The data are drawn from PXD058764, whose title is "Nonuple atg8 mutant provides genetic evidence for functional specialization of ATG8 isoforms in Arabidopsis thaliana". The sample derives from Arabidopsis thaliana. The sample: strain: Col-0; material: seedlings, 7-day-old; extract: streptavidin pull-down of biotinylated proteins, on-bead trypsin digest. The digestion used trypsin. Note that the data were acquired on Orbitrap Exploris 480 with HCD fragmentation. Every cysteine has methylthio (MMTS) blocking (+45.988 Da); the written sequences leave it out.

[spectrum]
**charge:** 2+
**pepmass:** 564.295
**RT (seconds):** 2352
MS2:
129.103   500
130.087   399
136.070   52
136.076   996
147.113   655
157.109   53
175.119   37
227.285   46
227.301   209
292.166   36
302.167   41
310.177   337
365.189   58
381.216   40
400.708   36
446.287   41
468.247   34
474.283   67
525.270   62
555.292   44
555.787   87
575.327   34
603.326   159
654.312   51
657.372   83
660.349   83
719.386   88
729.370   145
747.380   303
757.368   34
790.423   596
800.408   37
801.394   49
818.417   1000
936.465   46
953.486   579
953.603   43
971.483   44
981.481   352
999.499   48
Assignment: RGFIEGSAYK (0.99)
PTMs: none | Calculated monoisotopic mass: 1126.5771 Da | Measured neutral mass: 1126.575 Da
Fragment annotation: 147.113 [y1]; 310.177 [y2]; 381.216 [y3]; 468.247 [y4]; 525.270 [y5]; 654.312 [y6]; 971.483 [y9]; 474.283 [b4]; 603.326 [b5]; 302.167 [b5²⁺]; 660.349 [b6]; 747.380 [b7]; 818.417 [b8]; 981.481 [b9]; 129.103 [y1-H2O]; 130.087 [y1-NH3]; 292.166 [y2-H2O]; 729.370 [b7-H2O]; 365.189 [b7-H2O²⁺]; 800.408 [b8-H2O]; 801.394 [b8-NH3]; 400.708 [b8-H2O²⁺]; 446.287 [a4]; 719.386 [a7]; 790.423 [a8]; 953.486 [a9]; 555.292 [precursor-H2O²⁺]; 555.787 [precursor-NH3²⁺]; 136.076 [immonium Y]